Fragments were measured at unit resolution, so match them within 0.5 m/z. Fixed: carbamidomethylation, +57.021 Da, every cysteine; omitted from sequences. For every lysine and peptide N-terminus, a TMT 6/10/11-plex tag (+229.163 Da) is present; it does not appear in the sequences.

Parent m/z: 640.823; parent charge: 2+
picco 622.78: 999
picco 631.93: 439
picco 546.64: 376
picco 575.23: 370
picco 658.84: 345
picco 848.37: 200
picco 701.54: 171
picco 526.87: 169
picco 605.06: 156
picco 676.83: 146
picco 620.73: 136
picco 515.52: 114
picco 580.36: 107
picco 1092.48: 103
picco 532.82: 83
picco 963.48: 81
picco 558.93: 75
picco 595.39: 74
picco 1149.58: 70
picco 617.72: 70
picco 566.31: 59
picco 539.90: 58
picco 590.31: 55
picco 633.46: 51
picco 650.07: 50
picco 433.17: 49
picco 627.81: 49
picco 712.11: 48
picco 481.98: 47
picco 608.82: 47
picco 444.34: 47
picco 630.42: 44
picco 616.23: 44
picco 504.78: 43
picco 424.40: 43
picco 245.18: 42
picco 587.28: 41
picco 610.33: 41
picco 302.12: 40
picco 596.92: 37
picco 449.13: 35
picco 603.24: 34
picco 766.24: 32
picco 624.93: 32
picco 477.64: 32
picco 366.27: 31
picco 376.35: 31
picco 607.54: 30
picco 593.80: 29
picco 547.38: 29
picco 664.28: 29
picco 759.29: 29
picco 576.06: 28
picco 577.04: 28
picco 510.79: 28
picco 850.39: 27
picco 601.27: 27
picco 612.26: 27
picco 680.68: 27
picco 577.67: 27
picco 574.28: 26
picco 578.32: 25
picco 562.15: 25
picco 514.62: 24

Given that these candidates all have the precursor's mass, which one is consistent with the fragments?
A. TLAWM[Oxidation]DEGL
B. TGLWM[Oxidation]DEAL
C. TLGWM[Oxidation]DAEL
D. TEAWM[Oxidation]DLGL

Candidate A.

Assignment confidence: 0.99
Marked peaks:
  433.17 y4
  444.34 b2
  515.52 b3
  562.15 y5-H2O
  580.36 y5
  631.93 p-H2O²⁺
  701.54 b4
  766.24 y6
  848.37 b5
  963.48 b6
  1092.48 b7
  1149.58 b8